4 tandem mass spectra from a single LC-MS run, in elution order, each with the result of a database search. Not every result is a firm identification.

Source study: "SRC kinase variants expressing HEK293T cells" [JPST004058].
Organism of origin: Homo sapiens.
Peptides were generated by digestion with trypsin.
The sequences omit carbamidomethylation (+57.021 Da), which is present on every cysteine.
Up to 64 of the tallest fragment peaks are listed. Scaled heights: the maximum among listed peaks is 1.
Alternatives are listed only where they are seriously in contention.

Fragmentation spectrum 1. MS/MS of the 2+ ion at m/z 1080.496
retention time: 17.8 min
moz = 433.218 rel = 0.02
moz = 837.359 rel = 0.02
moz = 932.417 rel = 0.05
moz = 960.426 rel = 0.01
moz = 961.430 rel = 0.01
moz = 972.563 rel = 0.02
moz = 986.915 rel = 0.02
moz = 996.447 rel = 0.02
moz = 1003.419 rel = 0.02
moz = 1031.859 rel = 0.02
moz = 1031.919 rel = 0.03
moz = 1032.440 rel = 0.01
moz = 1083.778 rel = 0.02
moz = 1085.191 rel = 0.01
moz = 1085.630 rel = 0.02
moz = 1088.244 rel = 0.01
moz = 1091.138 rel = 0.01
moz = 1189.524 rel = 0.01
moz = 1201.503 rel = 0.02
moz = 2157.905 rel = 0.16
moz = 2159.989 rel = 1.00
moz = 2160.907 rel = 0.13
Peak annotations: none made
Candidate sequences: not identified
Precursor neutral mass: 2158.977 Da

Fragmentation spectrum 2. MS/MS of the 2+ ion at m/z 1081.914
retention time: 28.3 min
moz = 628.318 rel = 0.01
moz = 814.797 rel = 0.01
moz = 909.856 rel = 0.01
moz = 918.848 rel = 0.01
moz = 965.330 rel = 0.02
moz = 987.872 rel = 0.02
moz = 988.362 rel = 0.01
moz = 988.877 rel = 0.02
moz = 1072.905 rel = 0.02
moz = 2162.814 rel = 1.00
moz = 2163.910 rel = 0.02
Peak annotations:
m/z 628.318: y5
m/z 965.330: b8
m/z 987.872: y15^2
m/z 1072.905: prec-H2O^2
m/z 2162.814: prec
Candidate sequences: {"STPYSAY[Phospho]DPETY[Phospho]TGHWK": 0.25, "STPYSAY[Phospho]DPET[Phospho]YTGHWK": 0.15, "STPY[Phospho]SAYDPETY[Phospho]TGHWK": 0.05}
Too few site-determining ions to place the modification firmly.
Precursor neutral mass: 2161.813 Da

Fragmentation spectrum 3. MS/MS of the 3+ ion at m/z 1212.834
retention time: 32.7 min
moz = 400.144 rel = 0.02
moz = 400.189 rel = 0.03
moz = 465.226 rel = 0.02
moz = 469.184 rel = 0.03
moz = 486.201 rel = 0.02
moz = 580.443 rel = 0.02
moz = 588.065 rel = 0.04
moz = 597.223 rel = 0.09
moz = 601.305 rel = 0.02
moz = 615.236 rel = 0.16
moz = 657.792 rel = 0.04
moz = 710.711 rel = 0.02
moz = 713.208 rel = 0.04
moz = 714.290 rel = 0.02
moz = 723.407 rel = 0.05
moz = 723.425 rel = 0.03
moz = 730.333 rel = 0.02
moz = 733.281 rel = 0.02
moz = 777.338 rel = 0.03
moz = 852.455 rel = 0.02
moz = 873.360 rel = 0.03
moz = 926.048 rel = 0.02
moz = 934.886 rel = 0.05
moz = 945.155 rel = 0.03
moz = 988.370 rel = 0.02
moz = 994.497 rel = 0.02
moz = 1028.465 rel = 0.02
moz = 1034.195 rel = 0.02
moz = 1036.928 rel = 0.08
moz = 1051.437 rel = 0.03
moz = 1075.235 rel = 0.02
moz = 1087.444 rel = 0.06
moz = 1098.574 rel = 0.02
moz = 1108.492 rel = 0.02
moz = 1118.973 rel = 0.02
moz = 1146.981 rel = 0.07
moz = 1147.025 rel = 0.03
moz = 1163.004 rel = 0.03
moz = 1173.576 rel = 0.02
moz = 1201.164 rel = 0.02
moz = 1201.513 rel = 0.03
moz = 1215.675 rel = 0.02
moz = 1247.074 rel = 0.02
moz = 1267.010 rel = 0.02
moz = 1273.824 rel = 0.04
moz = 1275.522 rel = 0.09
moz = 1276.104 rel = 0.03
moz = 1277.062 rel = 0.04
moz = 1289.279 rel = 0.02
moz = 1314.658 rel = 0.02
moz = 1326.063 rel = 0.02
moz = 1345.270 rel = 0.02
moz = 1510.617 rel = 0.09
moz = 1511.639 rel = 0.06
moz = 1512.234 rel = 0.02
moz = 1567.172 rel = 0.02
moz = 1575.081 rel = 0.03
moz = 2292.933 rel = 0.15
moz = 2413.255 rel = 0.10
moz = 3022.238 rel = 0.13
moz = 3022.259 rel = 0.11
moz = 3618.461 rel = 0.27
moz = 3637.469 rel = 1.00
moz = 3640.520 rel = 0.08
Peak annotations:
m/z 400.144: b5
m/z 597.223: b7-H2O
m/z 615.236: b7
m/z 723.407: y7
m/z 852.455: y8
m/z 934.886: y18^2
m/z 988.370: b10
m/z 1036.928: y20^2
m/z 1087.444: b11
m/z 1146.981: y22^2
m/z 1267.010: y24-NH3^2
m/z 1275.522: y24^2
m/z 1511.639: y28^2
m/z 2292.933: y22
m/z 3022.238: y28
Candidate sequences: {"[Gln->pyro-Glu]-QGSGSSQPM[Oxidation]EVQEGYGFGSGDDPY[Phospho]SSAEPHVSGVK": 0.90}
Molecular formula: C150H219N40O62PS
Explained intensity: 28%
Precursor neutral mass: 3635.480 Da
Stretches of unproven order: Q1-S5, S6-Q7, P8-E10, Q12-E13, G14-Y15, G16-F17, G18-A27, P29-K35

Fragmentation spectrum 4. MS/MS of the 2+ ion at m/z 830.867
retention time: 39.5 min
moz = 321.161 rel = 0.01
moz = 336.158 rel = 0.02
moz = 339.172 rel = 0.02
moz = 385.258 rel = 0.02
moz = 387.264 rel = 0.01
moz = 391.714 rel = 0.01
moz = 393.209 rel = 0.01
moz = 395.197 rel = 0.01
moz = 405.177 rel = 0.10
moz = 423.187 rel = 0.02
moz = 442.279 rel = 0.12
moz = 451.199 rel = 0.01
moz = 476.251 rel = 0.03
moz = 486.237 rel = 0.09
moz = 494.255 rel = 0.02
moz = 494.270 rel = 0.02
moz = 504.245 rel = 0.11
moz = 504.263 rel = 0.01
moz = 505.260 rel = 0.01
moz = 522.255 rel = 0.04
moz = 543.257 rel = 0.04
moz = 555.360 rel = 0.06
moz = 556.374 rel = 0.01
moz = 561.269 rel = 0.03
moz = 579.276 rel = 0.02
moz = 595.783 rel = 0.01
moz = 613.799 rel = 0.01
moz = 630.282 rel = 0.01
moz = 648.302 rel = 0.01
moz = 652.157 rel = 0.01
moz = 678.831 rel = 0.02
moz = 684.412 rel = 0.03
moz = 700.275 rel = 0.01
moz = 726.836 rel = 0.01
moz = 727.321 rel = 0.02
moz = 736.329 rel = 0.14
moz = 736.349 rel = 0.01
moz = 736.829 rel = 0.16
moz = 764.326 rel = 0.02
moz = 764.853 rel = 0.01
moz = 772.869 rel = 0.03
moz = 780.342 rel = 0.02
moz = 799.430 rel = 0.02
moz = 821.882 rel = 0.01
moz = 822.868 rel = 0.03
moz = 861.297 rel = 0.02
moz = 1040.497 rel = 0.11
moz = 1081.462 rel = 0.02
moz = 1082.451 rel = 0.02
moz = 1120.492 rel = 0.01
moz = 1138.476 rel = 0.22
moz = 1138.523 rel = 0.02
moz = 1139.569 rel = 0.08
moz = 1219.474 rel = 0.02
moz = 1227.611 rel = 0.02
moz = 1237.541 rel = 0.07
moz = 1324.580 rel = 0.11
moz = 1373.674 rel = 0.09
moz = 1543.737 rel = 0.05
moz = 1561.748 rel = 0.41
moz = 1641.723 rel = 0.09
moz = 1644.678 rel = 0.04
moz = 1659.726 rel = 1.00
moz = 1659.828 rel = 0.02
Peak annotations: none made
Candidate sequences: none found
Precursor neutral mass: 1659.719 Da